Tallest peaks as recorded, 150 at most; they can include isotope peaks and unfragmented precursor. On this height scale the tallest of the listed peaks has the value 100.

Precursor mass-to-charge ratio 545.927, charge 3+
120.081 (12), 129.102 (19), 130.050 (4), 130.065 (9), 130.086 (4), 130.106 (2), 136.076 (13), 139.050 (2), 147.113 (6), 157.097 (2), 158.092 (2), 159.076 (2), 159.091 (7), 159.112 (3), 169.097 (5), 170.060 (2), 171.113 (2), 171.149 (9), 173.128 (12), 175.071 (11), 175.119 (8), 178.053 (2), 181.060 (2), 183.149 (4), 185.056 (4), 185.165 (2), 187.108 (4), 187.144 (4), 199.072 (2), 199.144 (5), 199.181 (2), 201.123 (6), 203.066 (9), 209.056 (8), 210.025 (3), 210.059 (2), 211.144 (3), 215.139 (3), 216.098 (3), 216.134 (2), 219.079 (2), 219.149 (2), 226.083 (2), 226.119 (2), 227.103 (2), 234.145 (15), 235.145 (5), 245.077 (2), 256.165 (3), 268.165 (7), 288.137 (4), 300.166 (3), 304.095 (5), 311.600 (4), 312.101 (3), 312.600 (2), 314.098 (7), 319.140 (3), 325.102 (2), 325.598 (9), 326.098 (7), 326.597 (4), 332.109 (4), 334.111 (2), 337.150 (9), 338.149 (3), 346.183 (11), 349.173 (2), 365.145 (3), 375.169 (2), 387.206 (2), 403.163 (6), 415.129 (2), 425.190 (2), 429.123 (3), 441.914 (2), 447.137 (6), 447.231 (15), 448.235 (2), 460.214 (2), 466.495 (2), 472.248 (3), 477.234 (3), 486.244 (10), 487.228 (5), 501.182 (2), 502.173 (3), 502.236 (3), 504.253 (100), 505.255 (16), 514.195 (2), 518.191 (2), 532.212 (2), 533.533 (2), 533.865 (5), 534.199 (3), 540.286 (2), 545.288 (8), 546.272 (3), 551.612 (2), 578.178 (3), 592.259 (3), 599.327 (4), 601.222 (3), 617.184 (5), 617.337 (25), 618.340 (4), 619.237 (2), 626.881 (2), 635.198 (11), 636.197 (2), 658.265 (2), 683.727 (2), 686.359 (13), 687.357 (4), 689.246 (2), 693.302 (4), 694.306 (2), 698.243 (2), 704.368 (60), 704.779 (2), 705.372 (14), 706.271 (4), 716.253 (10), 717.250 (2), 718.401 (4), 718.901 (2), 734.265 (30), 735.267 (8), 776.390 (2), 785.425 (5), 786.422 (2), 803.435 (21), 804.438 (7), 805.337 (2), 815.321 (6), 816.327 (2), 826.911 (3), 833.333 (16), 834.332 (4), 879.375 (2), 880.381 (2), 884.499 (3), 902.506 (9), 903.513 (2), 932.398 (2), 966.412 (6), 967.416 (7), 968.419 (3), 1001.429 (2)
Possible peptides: {"DSEDMGVVVSLGTGNR": "99%"}
PTMs: none; Cleavages seen: 13 of 15; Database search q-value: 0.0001; Source protein: Double-stranded RNA-specific adenosine deaminase (ADAR, P55265); Residues: 877-892; Species: Homo sapiens; Neutral mass: 1634.759 Da; Residues the ladder does not order: D1-S2, G14-N15
Peak identities: 129.10: internal-GV-28; 157.10: internal-GV; 158.09: y1-17; 159.08: internal-GT; 159.11: internal-VS-28; 169.10: internal-VS-18; 171.11: internal-LG; 171.15: internal-VV-28; 173.13: internal-SL-28; 175.07: a2; 175.12: y1; 185.06: b2-18; 187.11: internal-VS; 199.14: internal-VV; 201.12: internal-SL; 203.07: b2; 216.10: internal-GTG; 245.08: internal-ED; 256.17: internal-GVV; 288.14: internal-MGV; 300.17: y6-18(2+); 304.10: internal-DMG; 314.10: b3-18; 332.11: b3; 346.18: y3; 387.21: internal-MGVV; 403.16: internal-DMGV; 429.12: b4-18; 447.14: b4; 447.23: y4; 448.24: y4+i; 486.24: y5-18; 487.23: y5-17; 504.25: y5; 505.26: y5+i; 578.18: b5; 599.33: y6-18; 617.18: b6-18; 617.34: y6; 618.34: y6+i; 635.20: b6; 636.20: b6+i; 686.36: y7-18; 687.36: y7-18+i; 704.37: y7; 705.37: y7+i; 706.27: a7; 716.25: b7-18; 734.27: b7; 735.27: b7+i; 785.43: y8-18; 786.42: y8-18+i; 803.44: y8; 804.44: y8+i; 805.34: a8; 815.32: b8-18; 816.33: b8-18+i; 833.33: b8; 834.33: b8+i; 884.50: y9-18; 902.51: y9; 903.51: y9+i; 932.40: b9; 1001.43: b10-18

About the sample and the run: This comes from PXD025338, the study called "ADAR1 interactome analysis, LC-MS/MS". The sample was prepared from Homo sapiens. The proteins had been digested by trypsin. These are HCD spectra acquired on Q Exactive.